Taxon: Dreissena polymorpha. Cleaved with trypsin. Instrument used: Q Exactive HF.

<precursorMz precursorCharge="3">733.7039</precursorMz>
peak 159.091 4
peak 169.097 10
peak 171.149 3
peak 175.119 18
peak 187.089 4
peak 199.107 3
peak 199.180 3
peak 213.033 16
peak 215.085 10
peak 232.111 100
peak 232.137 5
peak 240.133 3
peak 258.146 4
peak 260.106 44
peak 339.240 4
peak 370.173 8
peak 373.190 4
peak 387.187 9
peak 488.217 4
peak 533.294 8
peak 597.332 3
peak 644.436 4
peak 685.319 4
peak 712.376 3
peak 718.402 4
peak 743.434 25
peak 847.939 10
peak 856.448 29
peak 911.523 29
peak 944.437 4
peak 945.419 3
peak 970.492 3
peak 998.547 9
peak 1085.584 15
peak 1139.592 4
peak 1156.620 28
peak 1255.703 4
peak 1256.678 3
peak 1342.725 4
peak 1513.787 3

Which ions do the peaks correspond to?
533.294 y4, 743.434 y6, 911.523 y8, 998.547 y9, 1085.584 y10, 1156.620 y11, 1255.703 y12, 1342.725 y13, 1513.787 y15, 856.448 y17²⁺, 970.492 y19²⁺, 260.106 b2, 373.190 b3, 488.217 b4, 258.146 y2-H2O, 387.187 y3-H2O, 1139.592 y11-NH3, 847.939 y17-NH3²⁺, 232.111 a2, 169.097 int. PA, 199.107 int. PT, 339.240 int. PIK, 370.173 int. PTGN

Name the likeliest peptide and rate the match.
C(+57.02)VLDPTGNSVASSPAPIKEEK
Conf.: 99%

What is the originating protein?
MSP domain-containing protein (DPMN_178182, A0A9D4IJM6), residues 122 to 142; it is shared, with other genes numbering 1.

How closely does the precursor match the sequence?
The expected m/z is 733.7036, making the error +0.4 ppm.

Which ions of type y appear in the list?
y4, y6, y8, y9, y10, y11, y12, y13, y15, y17 and y19.

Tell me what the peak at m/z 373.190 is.
m/z 373.190 = b3; the first 3 residues (CVL), charge 1+.